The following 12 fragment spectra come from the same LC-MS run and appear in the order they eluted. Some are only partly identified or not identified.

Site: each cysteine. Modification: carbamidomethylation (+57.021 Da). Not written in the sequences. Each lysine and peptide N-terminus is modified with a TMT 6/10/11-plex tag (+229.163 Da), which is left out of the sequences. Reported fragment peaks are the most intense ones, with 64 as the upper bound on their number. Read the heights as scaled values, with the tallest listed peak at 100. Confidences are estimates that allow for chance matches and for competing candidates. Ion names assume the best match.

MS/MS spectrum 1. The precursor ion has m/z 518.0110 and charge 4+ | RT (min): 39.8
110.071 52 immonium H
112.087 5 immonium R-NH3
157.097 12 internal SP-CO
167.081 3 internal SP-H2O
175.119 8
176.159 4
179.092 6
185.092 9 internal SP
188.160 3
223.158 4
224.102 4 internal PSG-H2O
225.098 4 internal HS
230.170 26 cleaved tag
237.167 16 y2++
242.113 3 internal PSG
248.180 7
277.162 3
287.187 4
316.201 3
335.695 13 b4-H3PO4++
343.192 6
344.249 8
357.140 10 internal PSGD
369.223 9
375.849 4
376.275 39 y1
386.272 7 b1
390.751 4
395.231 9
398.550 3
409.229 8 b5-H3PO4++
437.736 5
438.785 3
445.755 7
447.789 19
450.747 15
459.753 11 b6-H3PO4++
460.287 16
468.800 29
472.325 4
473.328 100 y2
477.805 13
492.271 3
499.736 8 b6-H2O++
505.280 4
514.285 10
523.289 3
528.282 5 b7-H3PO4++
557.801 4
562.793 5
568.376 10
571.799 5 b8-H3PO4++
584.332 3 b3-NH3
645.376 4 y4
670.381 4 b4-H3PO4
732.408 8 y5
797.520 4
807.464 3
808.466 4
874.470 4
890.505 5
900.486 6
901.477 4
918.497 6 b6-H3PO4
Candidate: RSQS[Phospho]FTHSPSGDPK
ID confidence: fairly high, 85%
Competing matches: RS[Phospho]QSFTHSPSGDPK, very low, 10%

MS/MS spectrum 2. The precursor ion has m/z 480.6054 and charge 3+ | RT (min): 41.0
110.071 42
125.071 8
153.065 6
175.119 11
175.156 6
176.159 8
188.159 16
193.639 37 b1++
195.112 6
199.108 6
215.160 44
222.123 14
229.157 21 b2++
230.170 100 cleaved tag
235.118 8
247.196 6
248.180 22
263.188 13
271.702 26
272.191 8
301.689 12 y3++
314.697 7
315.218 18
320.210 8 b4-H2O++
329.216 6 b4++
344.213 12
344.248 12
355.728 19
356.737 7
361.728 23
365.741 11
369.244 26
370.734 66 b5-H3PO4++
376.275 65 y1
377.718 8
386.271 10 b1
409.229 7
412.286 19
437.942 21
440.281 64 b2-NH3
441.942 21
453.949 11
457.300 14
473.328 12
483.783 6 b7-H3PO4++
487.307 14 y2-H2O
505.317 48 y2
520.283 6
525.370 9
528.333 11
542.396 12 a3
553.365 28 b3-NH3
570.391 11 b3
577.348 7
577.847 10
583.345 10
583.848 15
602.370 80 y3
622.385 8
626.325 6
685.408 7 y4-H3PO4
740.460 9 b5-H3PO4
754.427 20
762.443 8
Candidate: RAIST[Phospho]PEK
ID confidence: medium, 65%
Competing matches: RAIS[Phospho]TPEK, very low, 30%

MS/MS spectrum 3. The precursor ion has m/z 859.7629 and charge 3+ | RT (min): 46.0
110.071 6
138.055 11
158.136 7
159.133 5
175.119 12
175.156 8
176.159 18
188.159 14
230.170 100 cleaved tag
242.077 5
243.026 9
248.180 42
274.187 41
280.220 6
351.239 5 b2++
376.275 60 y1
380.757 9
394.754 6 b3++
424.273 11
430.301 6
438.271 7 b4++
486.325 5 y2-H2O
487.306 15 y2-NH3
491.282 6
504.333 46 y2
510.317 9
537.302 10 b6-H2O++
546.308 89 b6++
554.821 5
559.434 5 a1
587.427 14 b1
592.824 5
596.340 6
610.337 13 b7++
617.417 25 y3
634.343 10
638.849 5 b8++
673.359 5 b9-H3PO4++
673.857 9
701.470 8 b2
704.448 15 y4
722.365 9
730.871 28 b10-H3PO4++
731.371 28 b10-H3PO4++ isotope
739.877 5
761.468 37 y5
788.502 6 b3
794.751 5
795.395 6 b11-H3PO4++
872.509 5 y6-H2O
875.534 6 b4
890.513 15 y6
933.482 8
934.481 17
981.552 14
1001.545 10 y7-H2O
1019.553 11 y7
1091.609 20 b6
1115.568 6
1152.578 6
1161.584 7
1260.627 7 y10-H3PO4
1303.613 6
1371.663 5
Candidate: KNSSTDQGS[Phospho]DEEGSLQK
ID confidence: high, 99%

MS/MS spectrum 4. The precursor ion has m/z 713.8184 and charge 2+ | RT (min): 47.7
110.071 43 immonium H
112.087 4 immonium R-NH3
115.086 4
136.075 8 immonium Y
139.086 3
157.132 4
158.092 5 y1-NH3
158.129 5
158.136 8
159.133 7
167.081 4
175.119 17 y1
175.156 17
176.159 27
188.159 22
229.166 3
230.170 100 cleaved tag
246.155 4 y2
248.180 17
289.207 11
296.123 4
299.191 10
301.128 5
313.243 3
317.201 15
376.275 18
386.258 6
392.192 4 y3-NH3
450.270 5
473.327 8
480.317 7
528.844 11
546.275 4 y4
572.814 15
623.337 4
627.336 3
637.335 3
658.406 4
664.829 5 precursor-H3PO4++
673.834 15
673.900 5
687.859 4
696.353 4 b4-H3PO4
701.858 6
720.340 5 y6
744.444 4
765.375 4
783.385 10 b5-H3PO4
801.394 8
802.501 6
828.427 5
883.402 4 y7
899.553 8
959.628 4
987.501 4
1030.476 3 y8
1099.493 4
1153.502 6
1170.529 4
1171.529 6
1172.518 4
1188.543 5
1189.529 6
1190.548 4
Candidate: S[Phospho]FYSSHYAR
ID confidence: fairly high, 90%

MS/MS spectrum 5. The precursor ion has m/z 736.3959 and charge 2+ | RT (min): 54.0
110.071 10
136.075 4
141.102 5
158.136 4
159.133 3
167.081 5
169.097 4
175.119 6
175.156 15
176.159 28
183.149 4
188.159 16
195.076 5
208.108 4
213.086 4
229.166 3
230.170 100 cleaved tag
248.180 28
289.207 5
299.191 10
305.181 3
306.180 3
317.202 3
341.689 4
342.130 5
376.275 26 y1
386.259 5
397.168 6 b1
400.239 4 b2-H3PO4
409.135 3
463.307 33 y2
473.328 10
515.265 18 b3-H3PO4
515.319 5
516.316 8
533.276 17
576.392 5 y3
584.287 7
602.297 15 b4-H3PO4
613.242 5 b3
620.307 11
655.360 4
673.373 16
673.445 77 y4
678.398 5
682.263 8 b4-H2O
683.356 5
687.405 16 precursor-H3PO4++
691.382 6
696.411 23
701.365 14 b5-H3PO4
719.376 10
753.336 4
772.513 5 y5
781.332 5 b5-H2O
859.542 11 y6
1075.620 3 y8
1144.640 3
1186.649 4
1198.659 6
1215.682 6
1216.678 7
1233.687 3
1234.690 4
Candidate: S[Phospho]TDSVPISK
ID confidence: fairly high, 95%

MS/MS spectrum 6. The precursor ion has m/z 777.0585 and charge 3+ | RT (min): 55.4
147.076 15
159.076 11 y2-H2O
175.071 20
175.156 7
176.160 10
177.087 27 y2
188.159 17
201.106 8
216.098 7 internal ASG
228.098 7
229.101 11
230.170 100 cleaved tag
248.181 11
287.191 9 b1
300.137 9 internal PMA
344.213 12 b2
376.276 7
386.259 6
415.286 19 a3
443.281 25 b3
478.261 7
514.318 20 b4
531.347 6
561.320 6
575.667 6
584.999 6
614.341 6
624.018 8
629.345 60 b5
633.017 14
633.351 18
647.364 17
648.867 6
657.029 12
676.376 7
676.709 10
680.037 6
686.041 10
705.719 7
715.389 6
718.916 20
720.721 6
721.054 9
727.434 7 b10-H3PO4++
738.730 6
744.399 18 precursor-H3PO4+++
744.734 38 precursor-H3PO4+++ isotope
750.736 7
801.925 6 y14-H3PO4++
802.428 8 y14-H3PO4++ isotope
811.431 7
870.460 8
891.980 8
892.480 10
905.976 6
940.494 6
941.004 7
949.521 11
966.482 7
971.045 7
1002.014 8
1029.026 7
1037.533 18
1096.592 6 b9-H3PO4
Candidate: GGVADS[Phospho]RELKPMASGASSA
ID confidence: medium, 70%
Competing matches: GGVADSRELKPMAS[Phospho]GASSA, very low, 10%

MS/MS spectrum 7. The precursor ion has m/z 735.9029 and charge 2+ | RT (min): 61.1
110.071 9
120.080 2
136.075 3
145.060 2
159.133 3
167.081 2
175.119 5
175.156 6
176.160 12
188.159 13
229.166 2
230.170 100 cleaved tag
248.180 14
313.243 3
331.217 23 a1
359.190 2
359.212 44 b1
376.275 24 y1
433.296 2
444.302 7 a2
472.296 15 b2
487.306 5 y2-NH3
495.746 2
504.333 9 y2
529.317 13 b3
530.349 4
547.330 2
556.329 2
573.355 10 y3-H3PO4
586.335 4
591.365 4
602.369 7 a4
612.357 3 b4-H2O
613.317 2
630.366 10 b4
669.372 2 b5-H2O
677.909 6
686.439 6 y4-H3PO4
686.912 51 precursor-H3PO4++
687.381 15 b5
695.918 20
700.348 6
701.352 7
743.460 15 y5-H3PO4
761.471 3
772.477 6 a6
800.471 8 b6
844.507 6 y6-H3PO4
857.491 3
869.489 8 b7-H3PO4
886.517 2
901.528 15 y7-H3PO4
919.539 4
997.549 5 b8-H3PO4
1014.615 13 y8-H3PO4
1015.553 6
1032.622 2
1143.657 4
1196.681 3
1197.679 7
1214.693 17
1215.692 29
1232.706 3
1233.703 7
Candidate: ELGTGLS[Phospho]QK
ID confidence: high, 99%

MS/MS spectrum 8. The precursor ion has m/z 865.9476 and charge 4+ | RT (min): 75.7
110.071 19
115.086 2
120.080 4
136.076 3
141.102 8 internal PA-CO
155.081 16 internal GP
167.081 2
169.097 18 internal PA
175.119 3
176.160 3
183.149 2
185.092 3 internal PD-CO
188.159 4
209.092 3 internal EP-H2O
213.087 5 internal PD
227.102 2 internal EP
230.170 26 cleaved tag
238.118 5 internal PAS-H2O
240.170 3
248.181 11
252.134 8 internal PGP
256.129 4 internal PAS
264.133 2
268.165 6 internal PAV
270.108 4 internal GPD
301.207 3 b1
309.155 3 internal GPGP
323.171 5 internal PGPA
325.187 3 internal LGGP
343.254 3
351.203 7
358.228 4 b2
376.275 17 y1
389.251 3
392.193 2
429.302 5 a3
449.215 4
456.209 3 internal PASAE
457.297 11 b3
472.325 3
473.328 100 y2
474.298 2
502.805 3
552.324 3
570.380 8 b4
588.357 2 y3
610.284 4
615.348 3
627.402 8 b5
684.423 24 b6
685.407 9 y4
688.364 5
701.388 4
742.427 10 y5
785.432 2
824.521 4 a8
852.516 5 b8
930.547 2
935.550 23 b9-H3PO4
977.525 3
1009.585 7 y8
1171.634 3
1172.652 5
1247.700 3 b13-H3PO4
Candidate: AGVLGGPAT[Phospho]PASGPGPASAEPAVTEPGLGPDPK
ID confidence: fairly high, 85%

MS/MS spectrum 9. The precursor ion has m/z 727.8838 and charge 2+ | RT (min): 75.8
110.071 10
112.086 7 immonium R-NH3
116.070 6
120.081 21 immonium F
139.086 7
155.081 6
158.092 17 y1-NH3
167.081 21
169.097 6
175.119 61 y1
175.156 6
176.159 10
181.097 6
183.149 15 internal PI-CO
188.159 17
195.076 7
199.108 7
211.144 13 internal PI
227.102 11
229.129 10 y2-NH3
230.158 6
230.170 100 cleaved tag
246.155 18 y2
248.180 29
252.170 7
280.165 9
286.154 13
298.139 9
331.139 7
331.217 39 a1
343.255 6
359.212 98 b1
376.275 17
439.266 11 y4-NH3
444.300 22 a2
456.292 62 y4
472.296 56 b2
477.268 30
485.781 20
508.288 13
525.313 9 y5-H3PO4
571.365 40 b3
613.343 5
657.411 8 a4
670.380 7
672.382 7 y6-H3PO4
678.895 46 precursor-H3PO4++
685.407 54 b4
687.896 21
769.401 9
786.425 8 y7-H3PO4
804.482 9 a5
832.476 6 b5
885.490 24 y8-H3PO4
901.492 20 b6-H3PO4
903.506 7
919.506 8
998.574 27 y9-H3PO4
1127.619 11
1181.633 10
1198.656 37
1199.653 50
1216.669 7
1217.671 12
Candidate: EIVNFS[Phospho]PIAR
ID confidence: high, 99%

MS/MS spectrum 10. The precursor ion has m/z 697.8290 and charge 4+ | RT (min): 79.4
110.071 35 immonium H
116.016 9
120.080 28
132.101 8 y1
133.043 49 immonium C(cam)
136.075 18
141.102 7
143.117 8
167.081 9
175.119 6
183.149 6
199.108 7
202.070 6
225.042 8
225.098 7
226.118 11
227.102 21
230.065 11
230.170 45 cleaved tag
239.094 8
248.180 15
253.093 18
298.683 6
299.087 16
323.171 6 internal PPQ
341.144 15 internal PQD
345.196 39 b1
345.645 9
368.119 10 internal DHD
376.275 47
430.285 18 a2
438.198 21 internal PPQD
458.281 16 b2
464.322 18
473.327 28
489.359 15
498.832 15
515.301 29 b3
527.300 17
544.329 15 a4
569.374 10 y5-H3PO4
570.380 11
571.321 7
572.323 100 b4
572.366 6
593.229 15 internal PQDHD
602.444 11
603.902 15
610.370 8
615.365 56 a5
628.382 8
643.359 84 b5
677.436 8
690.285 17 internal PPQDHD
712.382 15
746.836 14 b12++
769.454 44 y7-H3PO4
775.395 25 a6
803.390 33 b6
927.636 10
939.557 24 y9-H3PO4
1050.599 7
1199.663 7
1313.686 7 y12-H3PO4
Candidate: DLGGACPPQDHDMQGLAERIS[Phospho]VL
ID confidence: high, 99%

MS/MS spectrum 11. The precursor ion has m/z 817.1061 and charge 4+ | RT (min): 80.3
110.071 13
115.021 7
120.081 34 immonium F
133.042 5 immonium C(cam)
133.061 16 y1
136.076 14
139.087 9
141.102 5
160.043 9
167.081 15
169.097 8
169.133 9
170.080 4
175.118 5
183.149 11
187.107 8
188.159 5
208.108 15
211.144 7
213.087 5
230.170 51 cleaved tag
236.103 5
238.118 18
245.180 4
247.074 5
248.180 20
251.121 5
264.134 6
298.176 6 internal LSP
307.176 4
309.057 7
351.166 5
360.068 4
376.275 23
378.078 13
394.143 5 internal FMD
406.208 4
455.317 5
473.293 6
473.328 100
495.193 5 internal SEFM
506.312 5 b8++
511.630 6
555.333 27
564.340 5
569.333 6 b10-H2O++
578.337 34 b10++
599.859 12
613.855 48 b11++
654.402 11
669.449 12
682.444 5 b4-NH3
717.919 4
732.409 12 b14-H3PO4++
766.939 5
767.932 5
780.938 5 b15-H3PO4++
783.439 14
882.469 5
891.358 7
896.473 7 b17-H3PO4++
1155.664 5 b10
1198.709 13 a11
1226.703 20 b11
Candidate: RLLSPAGSSGAPAS[Phospho]PACSS[Phospho]PPSSEFMDVN
ID confidence: low, 50%
Competing matches: RLLSPAGSSGAPAS[Phospho]PACSSPPS[Phospho]SEFMDVN, very low, 15%; RLLSPAGSSGAPAS[Phospho]PACSSPPSS[Phospho]EFMDVN, very low, 15%; RLLSPAGSSGAPAS[Phospho]PACS[Phospho]SPPSSEFMDVN, very low, 10%

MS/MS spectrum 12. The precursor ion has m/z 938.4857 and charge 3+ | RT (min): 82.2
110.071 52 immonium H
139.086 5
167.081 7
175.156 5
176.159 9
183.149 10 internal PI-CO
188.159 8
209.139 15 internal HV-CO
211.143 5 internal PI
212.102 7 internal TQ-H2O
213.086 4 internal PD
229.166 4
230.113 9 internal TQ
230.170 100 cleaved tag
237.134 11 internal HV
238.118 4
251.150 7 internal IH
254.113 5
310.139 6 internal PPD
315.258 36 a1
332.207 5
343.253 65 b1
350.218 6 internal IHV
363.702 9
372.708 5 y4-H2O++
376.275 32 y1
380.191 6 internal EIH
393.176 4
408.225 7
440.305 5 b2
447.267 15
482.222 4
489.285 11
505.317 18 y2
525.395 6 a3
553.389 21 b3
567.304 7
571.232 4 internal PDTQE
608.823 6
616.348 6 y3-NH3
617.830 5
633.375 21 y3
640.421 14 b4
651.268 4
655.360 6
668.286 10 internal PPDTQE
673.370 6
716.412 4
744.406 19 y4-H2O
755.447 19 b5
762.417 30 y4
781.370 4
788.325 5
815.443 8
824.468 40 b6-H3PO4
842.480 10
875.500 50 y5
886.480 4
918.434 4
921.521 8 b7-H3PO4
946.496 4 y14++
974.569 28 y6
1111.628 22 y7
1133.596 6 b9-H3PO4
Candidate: LPISDS[Phospho]PPDTQEIHVIEQEK
ID confidence: high, 98%

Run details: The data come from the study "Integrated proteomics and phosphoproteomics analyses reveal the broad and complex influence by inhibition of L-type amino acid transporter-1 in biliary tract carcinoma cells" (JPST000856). Species: Homo sapiens. Sample details: strain: KKU-213; material: biliary tract cancer cells; extract: IMAC phosphopeptide enrichment. The peptides come from proteins digested with trypsin. Spectra from Q Exactive.